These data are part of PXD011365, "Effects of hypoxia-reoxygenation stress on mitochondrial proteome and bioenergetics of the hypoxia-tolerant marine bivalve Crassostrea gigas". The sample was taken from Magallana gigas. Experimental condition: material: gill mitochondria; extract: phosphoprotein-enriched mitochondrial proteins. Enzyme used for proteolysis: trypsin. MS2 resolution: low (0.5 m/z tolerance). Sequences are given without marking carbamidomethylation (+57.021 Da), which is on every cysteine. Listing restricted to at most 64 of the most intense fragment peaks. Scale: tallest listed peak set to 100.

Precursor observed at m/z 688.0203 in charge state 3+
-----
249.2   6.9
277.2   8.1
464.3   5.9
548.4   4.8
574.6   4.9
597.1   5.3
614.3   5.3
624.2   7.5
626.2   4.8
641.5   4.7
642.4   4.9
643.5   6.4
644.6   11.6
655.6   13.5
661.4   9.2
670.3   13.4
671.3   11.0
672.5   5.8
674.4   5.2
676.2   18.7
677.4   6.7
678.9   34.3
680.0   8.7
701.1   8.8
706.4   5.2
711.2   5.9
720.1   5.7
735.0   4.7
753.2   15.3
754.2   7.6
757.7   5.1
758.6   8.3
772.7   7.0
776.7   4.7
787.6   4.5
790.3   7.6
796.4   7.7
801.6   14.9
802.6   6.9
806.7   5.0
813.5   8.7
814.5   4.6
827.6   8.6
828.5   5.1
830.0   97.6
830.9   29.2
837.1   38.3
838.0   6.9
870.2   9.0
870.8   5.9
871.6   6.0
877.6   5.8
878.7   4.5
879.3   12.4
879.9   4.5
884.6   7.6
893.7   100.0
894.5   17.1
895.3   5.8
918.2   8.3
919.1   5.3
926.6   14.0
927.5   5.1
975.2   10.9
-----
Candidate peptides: {"IYIASLLLDHAVECGMTR": "99%"}
Elemental formula: C90H148N24O27S2; Theoretical neutral mass: 2061.0387 Da; Share of listed intensity explained: 34%; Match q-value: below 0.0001; Observed mass: 2061.039 Da; Order taken from the database: L7-V12, G15-R18
Ion assignments: {"249.2": "a2", "277.2": "b2", "464.3": "y4", "548.4": "b5", "624.2": "y5", "643.5": "b6-H2O", "655.6": "b12++", "661.4": "b6", "720.1": "b13++", "753.2": "y6", "754.2": "y6 isotope", "801.6": "y14++", "837.1": "y15++", "893.7": "y16++", "975.2": "y17++"}